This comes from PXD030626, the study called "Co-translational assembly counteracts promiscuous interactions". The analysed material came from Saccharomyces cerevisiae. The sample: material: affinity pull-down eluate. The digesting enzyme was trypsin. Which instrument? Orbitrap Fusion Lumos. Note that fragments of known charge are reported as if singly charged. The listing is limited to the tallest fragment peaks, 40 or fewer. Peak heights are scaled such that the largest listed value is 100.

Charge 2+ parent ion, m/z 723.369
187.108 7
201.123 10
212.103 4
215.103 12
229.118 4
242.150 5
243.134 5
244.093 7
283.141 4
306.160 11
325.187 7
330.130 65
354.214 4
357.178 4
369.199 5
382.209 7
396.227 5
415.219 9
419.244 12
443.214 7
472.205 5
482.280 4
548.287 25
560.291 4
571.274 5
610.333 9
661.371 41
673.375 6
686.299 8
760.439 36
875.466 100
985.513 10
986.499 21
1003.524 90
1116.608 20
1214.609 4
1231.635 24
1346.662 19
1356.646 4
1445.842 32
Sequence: VDDLQDVIEIMR
Confidence: 99%
PTMs: none
Chemical formula: C61H104N16O22S
Cleavages seen: 10 of 11
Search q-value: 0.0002
Protein's organism: Saccharomyces cerevisiae
Observed mass: 1444.723 Da
Residues the ladder does not order: M11-R12
Ions assigned: {"187.108": "a(2)", "201.123": "int(DL-CO)", "215.103": "b(2)", "229.118": "int(DL)", "242.150": "int(LQ)", "243.134": "int(IE)", "244.093": "int(QD)", "306.160": "y(2)", "330.130": "b(3)", "357.178": "int(DLQ)", "415.219": "a(4)", "419.244": "y(3)", "443.214": "b(4)", "472.205": "int(DDLQ)", "548.287": "y(4)", "571.274": "b(5)", "661.371": "y(5)", "686.299": "b(6)", "760.439": "y(6)", "875.466": "y(7)", "985.513": "y(8)-H2O", "986.499": "y(8)-NH3", "1003.524": "y(8)", "1116.608": "y(9)", "1214.609": "y(10)-NH3", "1231.635": "y(10)", "1346.662": "y(11)"}